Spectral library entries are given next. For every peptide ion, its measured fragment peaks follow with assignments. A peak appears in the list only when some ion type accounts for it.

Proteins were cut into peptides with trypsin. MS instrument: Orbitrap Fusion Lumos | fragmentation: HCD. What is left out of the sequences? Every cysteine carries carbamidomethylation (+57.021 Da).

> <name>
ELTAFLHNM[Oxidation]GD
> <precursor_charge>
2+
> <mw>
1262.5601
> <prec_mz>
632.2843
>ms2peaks
> m/z 145.096: 15 int(TA-28)
> m/z 173.091: 12 int(TA)
> m/z 191.065: 10 y2
> m/z 215.138: 100 a2
> m/z 225.122: 14 b2-18
> m/z 243.133: 27 b2
> m/z 326.169: 30 b3-18
> m/z 397.206: 14 b4-18
> m/z 452.143: 12 y4
> m/z 469.253: 9 int(AFLH)
> m/z 525.203: 17 y5-64
> m/z 589.201: 39 y5
> m/z 638.286: 11 y6-64
> m/z 702.285: 30 y6
> m/z 785.355: 16 y7-64
> m/z 849.352: 35 y7
> m/z 856.391: 11 y8-64
> m/z 920.391: 24 y8
> m/z 957.438: 22 y9-64
> m/z 1021.436: 34 y9
END
Probability: 99%

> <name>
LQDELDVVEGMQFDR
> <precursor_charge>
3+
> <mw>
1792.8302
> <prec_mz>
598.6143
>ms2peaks
> m/z 175.118: 76 y1
> m/z 437.213: 31 y3
> m/z 565.270: 40 y4
> m/z 696.309: 24 y5
> m/z 714.328: 39 b6
> m/z 753.332: 93 y6
> m/z 813.393: 24 b7
> m/z 864.364: 23 y7-18
> m/z 882.373: 100 y7
> m/z 981.443: 23 y8
END
Probability: 99%

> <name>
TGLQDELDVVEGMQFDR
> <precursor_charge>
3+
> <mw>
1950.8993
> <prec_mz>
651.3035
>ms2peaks
> m/z 175.118: 28 y1
> m/z 201.122: 9 int(LD-28)
> m/z 215.137: 14 int(EL-28)
> m/z 229.117: 7 int(LD)
> m/z 243.133: 16 int(EL)
> m/z 245.075: 5 int(DE)
> m/z 272.158: 5 b3
> m/z 273.117: 5 y2-17
> m/z 290.144: 5 y2
> m/z 400.217: 8 b4
> m/z 437.211: 19 y3
> m/z 515.244: 6 b5
> m/z 548.243: 8 y4-17
> m/z 565.270: 24 y4
> m/z 626.276: 7 b6-18
> m/z 644.284: 10 b6
> m/z 696.311: 14 y5
> m/z 739.356: 5 b7-18
> m/z 753.330: 100 y6
> m/z 757.369: 6 b7
> m/z 854.385: 9 b8-18
> m/z 864.361: 13 y7-18
> m/z 872.394: 45 b8
> m/z 882.371: 73 y7
> m/z 953.449: 8 b9-18
> m/z 971.462: 16 b9
> m/z 981.439: 30 y8
END
Probability: 99%